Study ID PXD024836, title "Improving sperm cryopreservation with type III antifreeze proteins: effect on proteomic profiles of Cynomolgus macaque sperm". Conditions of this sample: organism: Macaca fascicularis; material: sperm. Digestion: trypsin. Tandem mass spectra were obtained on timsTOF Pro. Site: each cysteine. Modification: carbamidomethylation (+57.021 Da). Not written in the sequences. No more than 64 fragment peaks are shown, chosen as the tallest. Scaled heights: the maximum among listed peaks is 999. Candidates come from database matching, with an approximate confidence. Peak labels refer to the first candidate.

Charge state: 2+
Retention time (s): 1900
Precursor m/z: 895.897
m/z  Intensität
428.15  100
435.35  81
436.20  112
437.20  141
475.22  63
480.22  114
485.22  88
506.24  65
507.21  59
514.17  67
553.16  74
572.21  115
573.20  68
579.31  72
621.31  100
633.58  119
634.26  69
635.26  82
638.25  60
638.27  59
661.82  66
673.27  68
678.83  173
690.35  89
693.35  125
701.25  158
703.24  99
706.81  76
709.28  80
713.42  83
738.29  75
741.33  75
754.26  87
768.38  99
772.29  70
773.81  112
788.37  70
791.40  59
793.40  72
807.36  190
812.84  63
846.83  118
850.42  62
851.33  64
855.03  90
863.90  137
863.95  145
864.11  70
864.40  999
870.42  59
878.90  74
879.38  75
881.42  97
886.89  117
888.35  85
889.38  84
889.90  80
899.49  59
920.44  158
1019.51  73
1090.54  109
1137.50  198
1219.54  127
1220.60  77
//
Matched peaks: y4 (506.24), y7 (791.40), y8 (920.44), y9 (1019.51), y10 (1090.54), y12^2 (678.83), b5 (572.21), b6 (701.25), b7 (772.29), b7-18 (754.26), b8-64 (807.36), parent-64^2 (863.90), parent-18^2 (886.89)
Proposed peptides:
1. SEM[+15.9949]AHEAVELTAAEMR (strong)
Modified residues: oxidation on M3 | Elemental formula: C72H119N21O28S2 | Monoisotopic mass: 1789.7975 Da | Matched intensity: 22% | Bonds covered: 7 of 15 | Precursor neutral mass: 1789.779 Da | Specificity: one end was not made by the enzyme